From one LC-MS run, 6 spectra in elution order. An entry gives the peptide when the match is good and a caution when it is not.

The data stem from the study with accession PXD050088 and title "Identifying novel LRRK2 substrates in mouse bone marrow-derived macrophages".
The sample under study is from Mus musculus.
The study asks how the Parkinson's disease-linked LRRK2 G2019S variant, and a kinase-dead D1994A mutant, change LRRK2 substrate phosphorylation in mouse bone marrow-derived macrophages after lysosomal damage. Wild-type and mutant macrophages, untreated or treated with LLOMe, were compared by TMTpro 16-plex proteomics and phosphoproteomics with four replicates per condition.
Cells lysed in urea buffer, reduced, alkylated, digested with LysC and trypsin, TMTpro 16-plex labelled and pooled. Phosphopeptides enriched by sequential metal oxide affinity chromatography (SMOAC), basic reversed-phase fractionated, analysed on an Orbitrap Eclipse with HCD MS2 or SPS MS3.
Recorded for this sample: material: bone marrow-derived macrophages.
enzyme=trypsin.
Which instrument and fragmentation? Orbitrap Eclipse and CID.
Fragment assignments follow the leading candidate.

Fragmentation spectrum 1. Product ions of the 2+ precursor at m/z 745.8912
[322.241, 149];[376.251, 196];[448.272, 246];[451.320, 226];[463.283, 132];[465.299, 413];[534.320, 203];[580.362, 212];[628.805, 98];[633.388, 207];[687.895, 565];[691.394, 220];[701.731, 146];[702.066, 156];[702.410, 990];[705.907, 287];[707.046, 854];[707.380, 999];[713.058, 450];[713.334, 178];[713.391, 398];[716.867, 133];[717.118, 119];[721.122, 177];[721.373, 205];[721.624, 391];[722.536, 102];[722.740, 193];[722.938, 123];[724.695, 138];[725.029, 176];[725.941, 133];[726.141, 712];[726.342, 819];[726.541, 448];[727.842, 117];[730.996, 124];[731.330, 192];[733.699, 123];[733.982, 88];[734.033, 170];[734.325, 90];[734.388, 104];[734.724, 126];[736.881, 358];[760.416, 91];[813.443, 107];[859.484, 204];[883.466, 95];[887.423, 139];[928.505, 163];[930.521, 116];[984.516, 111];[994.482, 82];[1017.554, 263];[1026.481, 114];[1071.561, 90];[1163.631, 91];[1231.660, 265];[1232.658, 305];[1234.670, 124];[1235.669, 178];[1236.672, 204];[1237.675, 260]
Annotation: 451.320 = y1 +K[+304.2071]; 580.362 = y2 +E; 376.251 = b1 +[+304.2071]-A; 633.388 = y3-H2O; 691.394 = y4-NH3; 1017.554 = y7-H3PO4; 813.443 = b6-H3PO4; 736.881 = prec-H2O++
Suggested sequence: [+304.2071]-AET[+79.9663]PGAEK[+304.2071] - very low
Precursor neutral mass: 1489.768 Da

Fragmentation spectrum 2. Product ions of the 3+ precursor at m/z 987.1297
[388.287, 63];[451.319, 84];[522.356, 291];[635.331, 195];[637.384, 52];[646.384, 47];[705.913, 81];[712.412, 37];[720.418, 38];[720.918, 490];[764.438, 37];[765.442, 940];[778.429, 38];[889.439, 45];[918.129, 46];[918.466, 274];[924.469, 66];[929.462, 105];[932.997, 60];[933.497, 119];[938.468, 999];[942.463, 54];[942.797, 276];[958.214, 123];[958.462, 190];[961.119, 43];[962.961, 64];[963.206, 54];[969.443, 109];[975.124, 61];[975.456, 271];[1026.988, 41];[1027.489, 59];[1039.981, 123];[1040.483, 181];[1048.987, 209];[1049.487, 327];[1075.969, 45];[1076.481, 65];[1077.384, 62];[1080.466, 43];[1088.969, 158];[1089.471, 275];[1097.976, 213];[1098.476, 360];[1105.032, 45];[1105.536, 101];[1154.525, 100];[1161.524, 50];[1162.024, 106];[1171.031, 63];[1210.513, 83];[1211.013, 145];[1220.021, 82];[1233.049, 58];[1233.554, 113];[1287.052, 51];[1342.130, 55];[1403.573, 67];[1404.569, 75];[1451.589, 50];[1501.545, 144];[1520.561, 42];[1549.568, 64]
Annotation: no ion series assigned
Suggested sequence: unknown
Precursor neutral mass: 2958.367 Da

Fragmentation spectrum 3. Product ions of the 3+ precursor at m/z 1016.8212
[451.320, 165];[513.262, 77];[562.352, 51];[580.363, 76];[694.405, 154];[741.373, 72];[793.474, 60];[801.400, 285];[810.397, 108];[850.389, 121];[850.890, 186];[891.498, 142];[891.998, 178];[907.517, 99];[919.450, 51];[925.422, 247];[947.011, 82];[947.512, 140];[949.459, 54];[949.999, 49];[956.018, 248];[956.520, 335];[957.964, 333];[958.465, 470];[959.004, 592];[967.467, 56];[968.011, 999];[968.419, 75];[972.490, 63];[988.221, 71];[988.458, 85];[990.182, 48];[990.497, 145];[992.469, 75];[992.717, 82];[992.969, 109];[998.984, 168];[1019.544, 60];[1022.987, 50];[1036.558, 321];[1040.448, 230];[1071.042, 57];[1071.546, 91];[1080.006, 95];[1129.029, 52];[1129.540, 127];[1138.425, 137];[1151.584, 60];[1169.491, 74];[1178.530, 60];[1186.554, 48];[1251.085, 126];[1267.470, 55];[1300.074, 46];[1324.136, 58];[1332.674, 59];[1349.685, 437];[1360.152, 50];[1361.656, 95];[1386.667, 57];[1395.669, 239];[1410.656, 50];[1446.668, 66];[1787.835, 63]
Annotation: 451.320 = y1 +K[+304.2071]; 694.405 = y3 +DQ; 793.474 = y4 +V; 1129.029 = y17++; 1019.544 = b6; 562.352 = y2-NH3; 1349.685 = b9-H2O; 1129.540 = y17++ 13C
Suggested sequence: [+304.2071]-DC[+57.0215]LVLNQGYLS[+79.9663]EAGAS[+79.9663]LVDQK[+304.2071] - very low or [+304.2071]-DC[+57.0215]LVLNQGY[+79.9663]LSEAGAS[+79.9663]LVDQK[+304.2071] - very low
Localization is not certain.
Precursor neutral mass: 3047.442 Da

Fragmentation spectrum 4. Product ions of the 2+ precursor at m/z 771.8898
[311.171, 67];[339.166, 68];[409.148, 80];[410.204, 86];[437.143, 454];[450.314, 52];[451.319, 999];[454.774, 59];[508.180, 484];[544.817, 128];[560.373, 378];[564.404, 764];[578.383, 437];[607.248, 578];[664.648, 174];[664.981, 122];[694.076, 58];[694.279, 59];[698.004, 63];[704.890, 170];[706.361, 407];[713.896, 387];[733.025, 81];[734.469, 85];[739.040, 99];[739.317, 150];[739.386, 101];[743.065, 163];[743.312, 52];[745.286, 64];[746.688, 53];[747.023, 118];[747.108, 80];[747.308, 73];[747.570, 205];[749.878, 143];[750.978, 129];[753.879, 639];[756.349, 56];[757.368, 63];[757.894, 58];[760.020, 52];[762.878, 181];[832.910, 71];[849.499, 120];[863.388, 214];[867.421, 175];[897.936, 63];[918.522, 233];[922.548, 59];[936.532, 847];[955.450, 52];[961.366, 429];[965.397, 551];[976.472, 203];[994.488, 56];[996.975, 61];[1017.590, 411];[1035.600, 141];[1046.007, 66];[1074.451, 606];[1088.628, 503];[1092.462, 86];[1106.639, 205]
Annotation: no ion series assigned
Suggested sequence: no reliable match
Precursor neutral mass: 1541.765 Da

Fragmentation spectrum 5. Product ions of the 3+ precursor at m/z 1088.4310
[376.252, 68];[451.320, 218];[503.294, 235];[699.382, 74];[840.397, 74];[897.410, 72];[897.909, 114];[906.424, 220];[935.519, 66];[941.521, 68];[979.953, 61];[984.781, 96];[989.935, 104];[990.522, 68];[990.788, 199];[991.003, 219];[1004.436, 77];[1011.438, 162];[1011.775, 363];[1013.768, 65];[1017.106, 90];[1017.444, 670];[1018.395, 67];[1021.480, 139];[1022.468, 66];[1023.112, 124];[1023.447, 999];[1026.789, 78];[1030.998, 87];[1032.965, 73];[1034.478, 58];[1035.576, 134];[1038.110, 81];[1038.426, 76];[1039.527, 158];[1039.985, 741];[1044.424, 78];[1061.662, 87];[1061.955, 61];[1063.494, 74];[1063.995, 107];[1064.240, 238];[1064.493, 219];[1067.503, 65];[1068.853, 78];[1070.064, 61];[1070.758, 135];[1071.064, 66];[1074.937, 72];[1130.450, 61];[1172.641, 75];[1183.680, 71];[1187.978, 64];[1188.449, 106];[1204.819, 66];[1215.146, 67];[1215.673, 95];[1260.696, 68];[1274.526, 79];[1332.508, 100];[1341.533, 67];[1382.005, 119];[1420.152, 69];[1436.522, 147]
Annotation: no ion series assigned
Suggested sequence: unidentified
Precursor neutral mass: 3262.271 Da

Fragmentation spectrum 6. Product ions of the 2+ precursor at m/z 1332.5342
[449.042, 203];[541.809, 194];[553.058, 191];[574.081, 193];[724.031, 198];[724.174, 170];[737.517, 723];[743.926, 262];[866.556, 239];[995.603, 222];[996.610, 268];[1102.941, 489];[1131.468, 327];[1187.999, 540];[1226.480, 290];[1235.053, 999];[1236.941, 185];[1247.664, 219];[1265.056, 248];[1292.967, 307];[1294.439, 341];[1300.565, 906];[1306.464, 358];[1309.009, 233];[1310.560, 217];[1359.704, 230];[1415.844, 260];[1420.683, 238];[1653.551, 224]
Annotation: no ion series assigned
Suggested sequence: not identified
Precursor neutral mass: 2663.054 Da